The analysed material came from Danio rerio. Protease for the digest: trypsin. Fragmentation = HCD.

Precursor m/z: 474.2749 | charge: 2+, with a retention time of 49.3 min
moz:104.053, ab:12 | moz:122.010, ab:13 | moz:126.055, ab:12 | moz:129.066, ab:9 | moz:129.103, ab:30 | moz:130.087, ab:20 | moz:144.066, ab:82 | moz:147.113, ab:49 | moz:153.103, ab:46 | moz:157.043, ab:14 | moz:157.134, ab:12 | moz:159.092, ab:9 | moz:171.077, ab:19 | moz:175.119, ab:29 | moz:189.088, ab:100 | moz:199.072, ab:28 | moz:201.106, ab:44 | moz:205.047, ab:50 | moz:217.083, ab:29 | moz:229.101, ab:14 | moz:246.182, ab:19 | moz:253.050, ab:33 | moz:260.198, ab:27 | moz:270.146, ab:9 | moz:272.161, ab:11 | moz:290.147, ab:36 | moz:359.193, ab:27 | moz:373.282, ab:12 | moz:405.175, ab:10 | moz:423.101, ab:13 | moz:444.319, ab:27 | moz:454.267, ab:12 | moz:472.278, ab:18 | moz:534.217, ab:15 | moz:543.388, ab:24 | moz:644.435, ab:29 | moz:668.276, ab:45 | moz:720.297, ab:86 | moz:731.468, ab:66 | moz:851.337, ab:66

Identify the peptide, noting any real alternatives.
DTSTVALIK (99%)

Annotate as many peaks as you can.
129.103 -> y1-H2O, 130.087 -> y1-NH3, 147.113 -> y1, 189.088 -> a2, 199.072 -> b2-H2O, 217.083 -> b2, 260.198 -> y2, 272.161 -> internal TVA, 359.193 -> internal STVA, 373.282 -> y3, 444.319 -> y4, 543.388 -> y5, 644.435 -> y6, 731.468 -> y7

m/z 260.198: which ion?
Peak at m/z 260.198, assigned y2: the last 2 residues (IK), charge 1+.